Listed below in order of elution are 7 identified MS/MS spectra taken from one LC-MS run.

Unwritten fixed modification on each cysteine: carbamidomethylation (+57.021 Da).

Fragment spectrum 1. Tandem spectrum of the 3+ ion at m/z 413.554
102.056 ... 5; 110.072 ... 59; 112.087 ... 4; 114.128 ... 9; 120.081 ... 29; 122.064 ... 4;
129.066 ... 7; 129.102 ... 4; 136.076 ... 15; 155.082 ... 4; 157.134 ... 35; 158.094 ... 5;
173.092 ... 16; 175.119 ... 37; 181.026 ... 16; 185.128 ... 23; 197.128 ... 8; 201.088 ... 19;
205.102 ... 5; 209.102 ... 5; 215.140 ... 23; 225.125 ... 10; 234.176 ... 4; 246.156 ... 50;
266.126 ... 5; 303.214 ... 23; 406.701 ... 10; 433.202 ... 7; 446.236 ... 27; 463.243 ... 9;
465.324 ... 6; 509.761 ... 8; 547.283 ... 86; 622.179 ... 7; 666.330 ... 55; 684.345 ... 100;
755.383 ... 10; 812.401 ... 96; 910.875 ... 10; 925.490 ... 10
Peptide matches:
* LAEIGAHTAEAR (99%)
Peaks accounted for:
- Imm-E, 102.06
- Imm-H, 110.07
- Imm-R-NH3, 112.09
- internal-GA, 129.07
- internal-TA-H2O, 155.08
- a2, 157.13
- y1-NH3, 158.09
- internal-TA, 173.09
- y1, 175.12
- b2, 185.13
- internal-AE, 201.09
- internal-AH, 209.10
- y2, 246.16
- internal-GAH, 266.13
- y8^2, 406.70
- y4, 446.24
- y9^2, 463.24
- y5, 547.28
- y6-H2O, 666.33
- y6, 684.35
- y7, 755.38
- y8, 812.40
- y9, 925.49

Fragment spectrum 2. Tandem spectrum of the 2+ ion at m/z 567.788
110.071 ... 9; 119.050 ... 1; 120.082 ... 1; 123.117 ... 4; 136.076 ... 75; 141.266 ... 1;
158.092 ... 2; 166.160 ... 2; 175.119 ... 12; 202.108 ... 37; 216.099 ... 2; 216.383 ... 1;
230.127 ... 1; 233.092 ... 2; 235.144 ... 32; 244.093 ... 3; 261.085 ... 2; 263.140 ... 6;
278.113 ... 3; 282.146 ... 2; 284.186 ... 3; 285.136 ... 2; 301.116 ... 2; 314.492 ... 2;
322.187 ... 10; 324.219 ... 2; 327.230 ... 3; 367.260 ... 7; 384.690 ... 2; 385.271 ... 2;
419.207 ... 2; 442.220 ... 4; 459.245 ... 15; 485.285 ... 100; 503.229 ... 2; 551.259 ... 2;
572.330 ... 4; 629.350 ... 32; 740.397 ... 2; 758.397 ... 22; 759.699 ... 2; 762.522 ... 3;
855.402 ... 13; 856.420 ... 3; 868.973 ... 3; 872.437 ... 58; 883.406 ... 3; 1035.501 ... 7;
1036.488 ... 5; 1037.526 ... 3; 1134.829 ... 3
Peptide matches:
* VYNEGLHFR (99%)
Peaks accounted for:
- Imm-H, 110.07
- Imm-F, 120.08
- Imm-Y, 136.08
- y1-NH3, 158.09
- y1, 175.12
- internal-NE-CO, 216.10
- a2, 235.14
- internal-NE, 244.09
- b2, 263.14
- internal-YN, 278.11
- internal-HF, 285.14
- internal-NEG, 301.12
- y2, 322.19
- y3-NH3, 442.22
- y3, 459.25
- y4, 572.33
- y5, 629.35
- y6, 758.40
- y7-NH3, 855.40
- y7, 872.44
- y8, 1035.50

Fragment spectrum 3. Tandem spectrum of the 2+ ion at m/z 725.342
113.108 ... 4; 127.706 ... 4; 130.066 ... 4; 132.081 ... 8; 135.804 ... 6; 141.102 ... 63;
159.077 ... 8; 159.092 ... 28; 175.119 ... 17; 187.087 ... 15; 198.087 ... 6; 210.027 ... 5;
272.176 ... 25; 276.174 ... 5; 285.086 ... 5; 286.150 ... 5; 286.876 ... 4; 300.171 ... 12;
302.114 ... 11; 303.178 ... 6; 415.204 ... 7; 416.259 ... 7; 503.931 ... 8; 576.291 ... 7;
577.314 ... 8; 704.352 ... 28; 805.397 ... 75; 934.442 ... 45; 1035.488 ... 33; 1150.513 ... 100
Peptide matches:
* LWDTETGACIQR (99%)
Peaks accounted for:
- internal-TG, 159.08
- Imm-W, 159.09
- y1, 175.12
- a2, 272.18
- y2-NH3, 286.15
- b2, 300.17
- internal-WD, 302.11
- y2, 303.18
- y3, 416.26
- y4, 576.29
- y6, 704.35
- y7, 805.40
- y8, 934.44
- y9, 1035.49
- y10, 1150.51

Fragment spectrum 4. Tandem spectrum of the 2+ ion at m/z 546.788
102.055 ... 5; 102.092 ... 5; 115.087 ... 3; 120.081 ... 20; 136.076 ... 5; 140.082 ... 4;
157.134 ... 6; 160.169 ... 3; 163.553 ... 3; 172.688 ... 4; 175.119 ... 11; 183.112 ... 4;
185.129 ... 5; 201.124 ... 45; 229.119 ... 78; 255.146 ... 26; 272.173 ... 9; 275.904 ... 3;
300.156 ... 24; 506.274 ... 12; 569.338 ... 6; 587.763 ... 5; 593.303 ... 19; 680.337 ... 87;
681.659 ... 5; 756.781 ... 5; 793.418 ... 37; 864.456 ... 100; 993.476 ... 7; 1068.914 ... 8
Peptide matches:
* VEALSSSFPR (99%)
Peaks accounted for:
- Imm-E, 102.06
- Imm-F, 120.08
- internal-AL-CO, 157.13
- y1, 175.12
- internal-AL, 185.13
- a2, 201.12
- b2, 229.12
- y2-NH3, 255.15
- y2, 272.17
- b3, 300.16
- y4, 506.27
- y5, 593.30
- y6, 680.34
- y7, 793.42
- y8, 864.46

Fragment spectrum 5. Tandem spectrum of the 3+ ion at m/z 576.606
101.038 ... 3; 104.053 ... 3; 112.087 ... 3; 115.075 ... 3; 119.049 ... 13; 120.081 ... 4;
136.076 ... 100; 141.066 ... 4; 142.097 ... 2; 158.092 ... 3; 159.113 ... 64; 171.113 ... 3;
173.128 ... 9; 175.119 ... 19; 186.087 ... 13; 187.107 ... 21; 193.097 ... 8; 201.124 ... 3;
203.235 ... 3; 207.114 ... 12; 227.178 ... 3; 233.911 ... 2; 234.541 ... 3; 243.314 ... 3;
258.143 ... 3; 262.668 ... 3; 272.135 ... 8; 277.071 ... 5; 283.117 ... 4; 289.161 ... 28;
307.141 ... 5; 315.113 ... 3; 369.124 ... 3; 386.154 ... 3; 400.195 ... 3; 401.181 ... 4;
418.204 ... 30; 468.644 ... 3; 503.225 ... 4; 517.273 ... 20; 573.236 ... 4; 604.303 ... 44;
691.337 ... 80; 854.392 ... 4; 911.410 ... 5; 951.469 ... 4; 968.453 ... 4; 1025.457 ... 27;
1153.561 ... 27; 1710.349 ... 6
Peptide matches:
* SVANMSLGGGYSSVENR (99%)
Peaks accounted for:
- Imm-M, 104.05
- Imm-R-NH3, 112.09
- Imm-Y, 136.08
- y1-NH3, 158.09
- a2, 159.11
- internal-VA, 171.11
- internal-SL-CO, 173.13
- y1, 175.12
- internal-AN, 186.09
- b2, 187.11
- internal-SL, 201.12
- b3, 258.14
- y2-NH3, 272.14
- y2, 289.16
- y3-H2O, 400.20
- y3-NH3, 401.18
- y3, 418.20
- b5, 503.23
- y4, 517.27
- b6-NH3, 573.24
- y5, 604.30
- y6, 691.34
- y7, 854.39
- y8, 911.41
- y9, 968.45
- y10, 1025.46

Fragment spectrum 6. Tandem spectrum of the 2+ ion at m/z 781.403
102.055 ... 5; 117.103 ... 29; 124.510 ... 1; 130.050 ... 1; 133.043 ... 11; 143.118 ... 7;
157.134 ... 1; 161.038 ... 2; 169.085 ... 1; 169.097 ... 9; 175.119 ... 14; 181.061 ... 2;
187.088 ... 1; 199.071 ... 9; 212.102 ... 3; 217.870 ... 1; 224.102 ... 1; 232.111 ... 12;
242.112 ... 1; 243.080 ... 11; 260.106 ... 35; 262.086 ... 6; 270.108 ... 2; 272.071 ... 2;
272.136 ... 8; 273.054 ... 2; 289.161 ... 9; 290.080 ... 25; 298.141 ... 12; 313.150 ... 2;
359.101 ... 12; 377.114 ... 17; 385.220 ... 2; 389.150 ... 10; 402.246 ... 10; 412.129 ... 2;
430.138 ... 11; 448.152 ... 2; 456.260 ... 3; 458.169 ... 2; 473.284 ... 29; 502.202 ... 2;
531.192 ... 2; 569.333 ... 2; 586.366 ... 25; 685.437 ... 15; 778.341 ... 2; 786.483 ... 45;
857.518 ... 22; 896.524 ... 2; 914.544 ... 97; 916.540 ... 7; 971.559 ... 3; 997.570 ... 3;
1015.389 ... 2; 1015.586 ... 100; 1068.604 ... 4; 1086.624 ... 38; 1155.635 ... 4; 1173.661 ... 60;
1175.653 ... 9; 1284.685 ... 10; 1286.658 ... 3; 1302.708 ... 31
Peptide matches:
* VCESATGATVIALNR (99%)
Peaks accounted for:
- Imm-E, 102.06
- Imm-C(cam), 133.04
- y1, 175.12
- a2, 232.11
- b2, 260.11
- internal-CE-CO, 262.09
- internal-CE-H2O, 272.07
- y2-NH3, 272.14
- y2, 289.16
- internal-CE, 290.08
- internal-CES-H2O, 359.10
- internal-CES, 377.11
- y3-NH3, 385.22
- b3, 389.15
- y3, 402.25
- internal-CESA, 448.15
- y4-NH3, 456.26
- b4-H2O, 458.17
- y4, 473.28
- y5-NH3, 569.33
- y5, 586.37
- y6, 685.44
- y7, 786.48
- y8, 857.52
- y9-H2O, 896.52
- y9, 914.54
- y10-H2O, 997.57
- y10, 1015.59
- y11-H2O, 1068.60
- y11, 1086.62
- y12-H2O, 1155.64
- y12, 1173.66
- y13-H2O, 1284.69
- y13, 1302.71

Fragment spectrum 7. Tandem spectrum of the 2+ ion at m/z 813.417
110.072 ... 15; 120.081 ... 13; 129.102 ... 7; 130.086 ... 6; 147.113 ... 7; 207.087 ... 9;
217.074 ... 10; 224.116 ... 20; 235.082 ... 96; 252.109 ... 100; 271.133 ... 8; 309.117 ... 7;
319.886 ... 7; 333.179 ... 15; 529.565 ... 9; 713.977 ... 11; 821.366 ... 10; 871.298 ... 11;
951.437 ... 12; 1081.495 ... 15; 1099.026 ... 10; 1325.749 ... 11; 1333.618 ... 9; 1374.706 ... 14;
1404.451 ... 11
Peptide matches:
* NHPENTQLFLVGEK (90%)
Peaks accounted for:
- Imm-H, 110.07
- Imm-F, 120.08
- y1-H2O, 129.10
- y1-NH3, 130.09
- y1, 147.11
- a2, 224.12
- b2-NH3, 235.08
- b2, 252.11
- y3, 333.18
- b7, 821.37
- b9, 1081.50
- y12, 1374.71

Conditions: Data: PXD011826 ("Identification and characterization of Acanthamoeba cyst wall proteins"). The sample was prepared from Acanthamoeba castellanii str. Neff. Proteomic identification of cyst wall proteins of Acanthamoeba castellanii from purified mature cyst walls. Biological replicates were digested in solution or in gel with trypsin or chymotrypsin and analysed by LC-MS/MS to identify lectin families. Recorded for this sample: strain: Neff; material: purified mature cyst walls. Proteolytic enzyme: trypsin.